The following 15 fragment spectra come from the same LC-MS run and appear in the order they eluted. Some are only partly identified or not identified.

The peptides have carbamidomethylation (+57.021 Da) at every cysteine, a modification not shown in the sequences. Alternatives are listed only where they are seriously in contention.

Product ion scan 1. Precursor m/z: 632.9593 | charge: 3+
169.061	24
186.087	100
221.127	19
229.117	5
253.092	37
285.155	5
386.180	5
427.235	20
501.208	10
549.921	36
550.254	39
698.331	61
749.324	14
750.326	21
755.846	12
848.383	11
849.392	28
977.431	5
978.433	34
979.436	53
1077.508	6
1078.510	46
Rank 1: TFHDPSQDDAREAHAAK isolated at M+1 (60%); alternatively another sequence or form (40%)
Peak identities: y13^2 698.331, y15^3 13C 550.254, y15^3 549.921, y8^2 427.235, a2 221.127, y14^2 755.846, b4 501.208, b3 386.180

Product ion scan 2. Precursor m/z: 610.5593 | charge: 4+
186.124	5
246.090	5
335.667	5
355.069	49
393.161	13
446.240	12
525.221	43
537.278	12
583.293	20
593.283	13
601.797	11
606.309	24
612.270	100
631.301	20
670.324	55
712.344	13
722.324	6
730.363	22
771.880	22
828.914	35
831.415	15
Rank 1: SRVCQVTGKGPVTGN(deam)NISHANNK (50%); alternatively SRVCQVTGKGPVTGNN(deam)ISHANNK (30%); alternatively another sequence or form (20%)
The site of the modification is ambiguous.
Peak identities (top candidate): y6 670.324, b16^2 828.914, precursor-NH3^4 606.309, b6 730.363, b15^2 771.880, b5 631.301, y5 583.293, b7 831.415, y14^2 712.344, y4 446.240, b10^2 537.278, internal GK 186.124, y6^2 335.667

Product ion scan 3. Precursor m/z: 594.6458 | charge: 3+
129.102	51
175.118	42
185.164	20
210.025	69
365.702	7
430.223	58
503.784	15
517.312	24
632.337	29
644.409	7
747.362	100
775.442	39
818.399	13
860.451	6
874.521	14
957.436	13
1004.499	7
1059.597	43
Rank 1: YRKEVTGSLDDTQLR isolated at M+1 (90%)
PTMs: none | Elemental formula: C75H125N23O27 | Stretches of unproven order: Y1-T6, G7-S8, T12-L14
Peak identities: y6 747.362, y1 175.118, y5 632.337, y4 517.312, y9 1004.499, y7 860.451

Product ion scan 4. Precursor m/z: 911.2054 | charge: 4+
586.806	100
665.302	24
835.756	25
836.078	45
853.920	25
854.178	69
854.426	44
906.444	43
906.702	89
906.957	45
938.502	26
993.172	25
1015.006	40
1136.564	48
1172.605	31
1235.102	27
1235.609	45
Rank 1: LDGGGGHAGTSILPEHIKDDGELGAAPHSFSTAGAAVK isolated at M+1 (60%); alternatively another sequence or form (40%)
Peak identities: y12^2 586.806, precursor-NH3^4 906.702, b13 1136.564, b26^2 13C 1235.609, precursor-NH3^4 13C 906.957, precursor-H2O^4 906.444, y21^2 1015.006, y12 1172.605, b26^2 1235.102, y10 938.502, y25^3 835.756, b8 665.302

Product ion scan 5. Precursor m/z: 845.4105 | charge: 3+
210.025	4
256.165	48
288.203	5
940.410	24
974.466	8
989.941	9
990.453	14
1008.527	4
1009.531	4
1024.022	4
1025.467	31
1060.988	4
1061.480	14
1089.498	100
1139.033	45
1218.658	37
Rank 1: AAIVGAAVAFEDREYFEETCRK isolated at M+2 (90%)
PTMs: only the fixed ones | Elemental formula: C111H170N30O36S | Stretches of unproven order: A1-I3, A9-K22
Peak identities: y18^2 1089.498, b3 256.165, y19^2 1139.033, y16^2 1025.467, y14^2 940.410, y15^2 989.941, y17^2 1060.988

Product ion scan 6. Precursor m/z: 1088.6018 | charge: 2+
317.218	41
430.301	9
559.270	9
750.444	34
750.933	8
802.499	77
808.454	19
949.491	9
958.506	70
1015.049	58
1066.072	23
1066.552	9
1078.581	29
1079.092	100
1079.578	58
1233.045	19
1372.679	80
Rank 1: VKESDRIQVMADGLTTLGIK isolated at M+2 (60%); alternatively another sequence or form (40%)
Peak identities: precursor-H2O^2 13C 1079.092, b12 1372.679, y8 802.499, y3 317.218, precursor-H2O^2 1078.581, y15^2 808.454, y4 430.301, b5 559.270, b18-NH3^2 949.491

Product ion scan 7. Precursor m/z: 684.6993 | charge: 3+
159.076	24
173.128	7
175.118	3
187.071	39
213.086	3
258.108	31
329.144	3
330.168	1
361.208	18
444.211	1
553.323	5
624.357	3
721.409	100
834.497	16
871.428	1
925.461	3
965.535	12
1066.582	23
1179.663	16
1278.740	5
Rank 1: DAAANSELVITMLPAAAHVR isolated at M+2 (95%)
PTMs: none | Elemental formula: C88H148N26O28S | Stretches of unproven order: D1-A2, N5-L8, A16-V19
Peak identities: y7 721.409, b2 187.071, b3 258.108, a2 159.076, y10 1066.582, y7^2 361.208, y8 834.497, y11 1179.663, y9 965.535, y5 553.323, y12 1278.740, b4 329.144, y6 624.357, y1 175.118, internal NSEL 444.211, internal SEL 330.168

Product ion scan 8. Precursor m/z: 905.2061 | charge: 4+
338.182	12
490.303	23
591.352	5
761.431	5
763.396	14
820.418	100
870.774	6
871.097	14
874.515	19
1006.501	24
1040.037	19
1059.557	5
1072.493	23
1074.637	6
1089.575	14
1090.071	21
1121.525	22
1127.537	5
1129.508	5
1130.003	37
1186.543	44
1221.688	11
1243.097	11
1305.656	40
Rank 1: IDKPGADLDRIRNELSVEGVTSEDWGGDTPFVK isolated at M+2 (90%)
PTMs: none | Elemental formula: C157H247N43O55 | Stretches of unproven order: I1-G19, T21-E23, G27-D28, P30-K33
Peak identities: y8 820.418, b24^2 1305.656, y9 1006.501, y4 490.303, y10 1121.525, b20^2 13C 1090.071, b19^2 1040.037, y7 763.396, b20^2 1089.575, b24^3 870.774, y5 591.352

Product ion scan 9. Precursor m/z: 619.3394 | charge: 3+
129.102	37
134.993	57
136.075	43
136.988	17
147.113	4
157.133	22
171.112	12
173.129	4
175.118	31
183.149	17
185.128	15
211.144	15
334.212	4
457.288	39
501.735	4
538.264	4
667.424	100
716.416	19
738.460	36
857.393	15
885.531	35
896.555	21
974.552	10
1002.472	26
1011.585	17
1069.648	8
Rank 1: LGDEEIEALFAPLPGKR isolated at M+1 (99%)
PTMs: none | Elemental formula: C84H135N21O26 | Stretches of unproven order: L1-G2, D3-E7, P12-L13, P14-K16
Peak identities: y6 667.424, y4 457.288, y7 738.460, y8 885.531, y1 175.118, internal AL-CO 157.133, internal PL-CO 183.149, b8 857.393, internal AL 185.128, internal PL 211.144, b2 171.112, y10 1069.648, y6^2 334.212

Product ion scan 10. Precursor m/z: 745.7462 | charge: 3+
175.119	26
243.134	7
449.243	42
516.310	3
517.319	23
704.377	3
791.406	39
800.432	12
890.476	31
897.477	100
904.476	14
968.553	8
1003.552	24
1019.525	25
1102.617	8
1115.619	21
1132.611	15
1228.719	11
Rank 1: IVKVSDDFVVLEVSDTVELK isolated at M+1 (90%)
PTMs: none | Elemental formula: C101H168N22O34 | Stretches of unproven order: I1-F8, D15-K20
Peak identities: y7 791.406, y8 890.476, y9 1019.525, b9 1003.552, y10 1132.611, b8 904.476, b10 1102.617, y6 704.377

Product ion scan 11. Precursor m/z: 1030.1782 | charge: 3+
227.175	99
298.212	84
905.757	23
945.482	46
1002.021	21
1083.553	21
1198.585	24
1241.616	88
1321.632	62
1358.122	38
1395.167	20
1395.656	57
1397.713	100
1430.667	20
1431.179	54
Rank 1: LLAFCSNDYLGLANHPEVIAAWQAGAER isolated at M+2 (90%)
PTMs: only the fixed ones | Elemental formula: C138H208N38O41S | Stretches of unproven order: S6-D8, G11-H15, P16-R28
Peak identities: y13 1397.713, b2 227.175, y23^2 1241.616, b3 298.212, y24^2 1321.632, y25^2 13C 1395.656, y26^2 13C 1431.179, y18^2 945.482, y20^2 1083.553, y19^2 1002.021, y25^2 1395.167, y26^2 1430.667

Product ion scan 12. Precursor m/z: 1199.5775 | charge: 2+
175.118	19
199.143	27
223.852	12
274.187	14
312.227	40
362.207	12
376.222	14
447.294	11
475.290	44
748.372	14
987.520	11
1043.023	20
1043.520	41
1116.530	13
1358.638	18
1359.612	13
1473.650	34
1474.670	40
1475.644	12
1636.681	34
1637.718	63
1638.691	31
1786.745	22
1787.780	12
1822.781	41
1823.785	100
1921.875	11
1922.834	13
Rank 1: VVLYVWYDNEFGYSCQVVR isolated at M+2 (98%)
PTMs: only the fixed ones | Elemental formula: C112H158N26O31S | Stretches of unproven order: D8-Y13, S14-V17
Peak identities: y14 13C 1823.785, b4 475.290, y14 1822.781, b3 312.227, y12 1473.650, y13 1636.681, b2 199.143, y1 175.118, internal VLY 376.222, y2 274.187, y6 748.372, a4 447.294

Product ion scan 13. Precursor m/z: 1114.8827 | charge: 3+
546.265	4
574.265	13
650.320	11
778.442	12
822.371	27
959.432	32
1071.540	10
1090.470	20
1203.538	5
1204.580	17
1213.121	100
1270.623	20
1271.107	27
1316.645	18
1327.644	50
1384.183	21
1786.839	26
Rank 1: AAGCTLLNDPSVIELGGEQVLLMHGDTLCTR isolated at M+2 (90%)
PTMs: only the fixed ones | Elemental formula: C140H234N40O48S3 | Stretches of unproven order: A1-L6, P10-V12, I13-L15, G16-V20, G25-D26, T27-R31
Peak identities: y22^2 1213.121, y24^2 1327.644, y8 959.432, y7 822.371, y16 1786.839, y25^2 1384.183, y9 1090.470, y23^2 1270.623, y11 1316.645, y22-NH3^2 1204.580, b6 574.265, y5 650.320, y19^2 1071.540, y10 1203.538, a6 546.265

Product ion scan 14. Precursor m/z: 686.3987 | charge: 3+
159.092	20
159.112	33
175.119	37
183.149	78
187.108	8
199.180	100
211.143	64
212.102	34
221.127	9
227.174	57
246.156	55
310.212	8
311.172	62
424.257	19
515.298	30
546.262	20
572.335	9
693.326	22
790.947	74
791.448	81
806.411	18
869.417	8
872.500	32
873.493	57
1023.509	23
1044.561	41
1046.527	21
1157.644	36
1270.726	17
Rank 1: LLTFPNVIITAHQAFLTR isolated at M+2 (90%)
PTMs: none | Elemental formula: C97H155N25O24 | Stretches of unproven order: T3-F4, N6-V7, T10-T17
Peak identities: a2 199.180, y14^2 13C 791.448, y14^2 790.947, internal PNV 311.172, b2 227.174, y9 1044.561, y1 175.119, y10 1157.644, internal PNVI 424.257, y11 1270.726, b5 572.335, b3-H2O 310.212

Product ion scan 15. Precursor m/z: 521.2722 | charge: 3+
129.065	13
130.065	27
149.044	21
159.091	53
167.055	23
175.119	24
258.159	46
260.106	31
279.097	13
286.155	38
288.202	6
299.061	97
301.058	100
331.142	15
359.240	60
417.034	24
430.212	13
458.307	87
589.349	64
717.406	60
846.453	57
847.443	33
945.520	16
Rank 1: GAMAVWVEQMVALR isolated at M+1 (99%)
PTMs: none | Elemental formula: C69H113N19O18S2 | Stretches of unproven order: G1-A2
Peak identities: y4 458.307, y5 589.349, y6 717.406, y3 359.240, y7 846.453, W immonium 159.091, internal VW-CO 258.159, internal VW 286.155, b3 260.106, y1 175.119, y8 945.520, b4 331.142, b5 430.212, b2 129.065, y2 288.202

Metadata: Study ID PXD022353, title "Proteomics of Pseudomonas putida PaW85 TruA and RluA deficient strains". The sample was taken from Pseudomonas putida KT2440. Experimental condition: strain: PaW85 (KT2440 isogenic); material: whole cells; genotype: wild type; medium: M9 glucose + casamino acids; time: mid-log phase. Enzyme: trypsin. Recorded on LTQ Orbitrap XL.